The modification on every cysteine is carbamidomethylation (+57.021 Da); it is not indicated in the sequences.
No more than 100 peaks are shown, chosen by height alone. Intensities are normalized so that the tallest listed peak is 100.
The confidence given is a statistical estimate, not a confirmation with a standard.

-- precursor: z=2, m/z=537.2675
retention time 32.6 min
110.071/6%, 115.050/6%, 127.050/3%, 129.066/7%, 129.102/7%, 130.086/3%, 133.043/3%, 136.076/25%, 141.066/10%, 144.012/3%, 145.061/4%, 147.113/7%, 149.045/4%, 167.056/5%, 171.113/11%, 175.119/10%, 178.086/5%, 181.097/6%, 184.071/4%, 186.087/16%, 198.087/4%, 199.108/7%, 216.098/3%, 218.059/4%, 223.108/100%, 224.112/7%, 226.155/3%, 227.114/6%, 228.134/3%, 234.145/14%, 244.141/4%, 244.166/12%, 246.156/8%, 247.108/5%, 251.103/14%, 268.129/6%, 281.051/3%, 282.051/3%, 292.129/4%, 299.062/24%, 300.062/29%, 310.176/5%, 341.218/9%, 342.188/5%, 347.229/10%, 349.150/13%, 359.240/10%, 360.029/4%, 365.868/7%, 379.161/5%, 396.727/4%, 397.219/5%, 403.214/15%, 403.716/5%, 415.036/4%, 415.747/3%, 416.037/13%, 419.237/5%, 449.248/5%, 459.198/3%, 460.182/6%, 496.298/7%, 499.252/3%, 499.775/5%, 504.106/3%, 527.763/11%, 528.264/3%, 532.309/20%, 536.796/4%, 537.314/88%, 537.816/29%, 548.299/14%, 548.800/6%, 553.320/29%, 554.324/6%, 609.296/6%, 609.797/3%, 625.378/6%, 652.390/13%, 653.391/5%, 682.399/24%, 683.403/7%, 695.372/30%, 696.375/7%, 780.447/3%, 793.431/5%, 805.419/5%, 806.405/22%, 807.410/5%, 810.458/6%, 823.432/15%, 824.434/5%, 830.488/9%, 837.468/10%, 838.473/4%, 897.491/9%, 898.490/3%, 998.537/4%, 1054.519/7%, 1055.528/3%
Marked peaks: [(147.11, "y1 +K"), (234.15, "y2 +S"), (347.23, "y3 +I"), (532.31, "y5 +GQ"), (695.37, "y6 +Y"), (823.43, "y7 +Q"), (251.10, "b2 +SY"), (379.16, "b3 +Q"), (129.10, "y1-H2O"), (130.09, "y1-NH3"), (805.42, "y7-H2O"), (806.41, "y7-NH3"), (403.21, "y7-H2O 2+"), (223.11, "a2"), (349.15, "internal-QYG"), (136.08, "imm. Y"), (224.11, "a2 iso1"), (403.72, "y7-H2O 2+ iso1"), (696.38, "y6 iso1"), (807.41, "y7-NH3 iso1"), (824.43, "y7 iso1")]
Call: SYQYGQISK, probability 0.99
Calculated monoisotopic mass: 1072.5189 Da | Intensity explained: 34% | From protein: Eukaryotic translation initiation factor 3 subunit L (A0A0F7SF84) | Order taken from the database: S1-Y2, G5-Q6

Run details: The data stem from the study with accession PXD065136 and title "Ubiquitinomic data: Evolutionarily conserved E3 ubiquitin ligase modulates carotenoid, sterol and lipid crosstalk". Origin (species): Phaffia rhodozyma. Sample details: strain: CBS 6938; genotype: wild type; material: cells; time: 12 h culture; extract: K-ε-GG ubiquitin remnant peptide enrichment. Protease for the digest: trypsin. MS instrument: Q Exactive HF-X | fragmentation: HCD.